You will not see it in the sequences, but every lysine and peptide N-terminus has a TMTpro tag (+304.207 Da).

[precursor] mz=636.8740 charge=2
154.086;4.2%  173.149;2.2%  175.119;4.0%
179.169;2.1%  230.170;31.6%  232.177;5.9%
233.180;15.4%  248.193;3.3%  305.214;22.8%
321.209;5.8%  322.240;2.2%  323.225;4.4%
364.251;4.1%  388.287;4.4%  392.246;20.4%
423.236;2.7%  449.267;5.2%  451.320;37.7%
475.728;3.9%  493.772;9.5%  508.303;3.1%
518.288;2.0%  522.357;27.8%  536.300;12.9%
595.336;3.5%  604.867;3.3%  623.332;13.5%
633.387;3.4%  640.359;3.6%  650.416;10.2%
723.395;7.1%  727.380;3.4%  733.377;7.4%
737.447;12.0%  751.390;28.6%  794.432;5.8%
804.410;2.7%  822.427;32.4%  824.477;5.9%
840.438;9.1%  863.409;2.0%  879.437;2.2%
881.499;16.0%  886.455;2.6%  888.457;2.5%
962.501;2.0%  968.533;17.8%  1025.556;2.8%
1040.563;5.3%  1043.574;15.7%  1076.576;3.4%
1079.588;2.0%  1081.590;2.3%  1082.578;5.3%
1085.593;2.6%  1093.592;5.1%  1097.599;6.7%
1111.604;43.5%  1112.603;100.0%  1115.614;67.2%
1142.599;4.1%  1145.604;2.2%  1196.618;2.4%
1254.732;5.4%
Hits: {"SGSSQAK": "99%"}
Molecular formula: C41[13C]14H95N11[15N]4O18 | Calculated monoisotopic mass: 1271.7331 Da | Precursor mass error: +0.3 ppm | Intensity explained: 40% | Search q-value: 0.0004 | Observed mass: 1271.733 Da | Stretches of unproven order: none
Interpreted peaks:
  305.214 whole tag
  364.251 a(1)+
  392.246 b(1)+
  449.267 b(2)+
  451.320 y(1)+
  508.303 a(3)+
  518.288 b(3)-H2O+
  522.357 y(2)+
  536.300 b(3)+
  595.336 a(4)+
  623.332 b(4)+
  633.387 y(3)-NH3+
  650.416 y(3)+
  723.395 a(5)+
  733.377 b(5)-H2O+
  737.447 y(4)+
  751.390 b(5)+
  794.432 a(6)+
  804.410 b(6)-H2O+
  822.427 b(6)+
  824.477 y(5)+
  881.499 y(6)+

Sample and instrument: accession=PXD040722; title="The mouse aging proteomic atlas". Biological source: Mus musculus. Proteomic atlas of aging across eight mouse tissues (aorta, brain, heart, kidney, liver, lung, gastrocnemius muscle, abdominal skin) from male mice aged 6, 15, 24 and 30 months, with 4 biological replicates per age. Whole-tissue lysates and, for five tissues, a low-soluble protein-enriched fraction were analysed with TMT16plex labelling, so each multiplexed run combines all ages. The sample: strain: C57BL/6J; genotype: wild type; mixed in run: ages 6, 15, 24 and 30 months. The protein sample was treated with trypsin for digestion. The measurements were made on Orbitrap Fusion Lumos.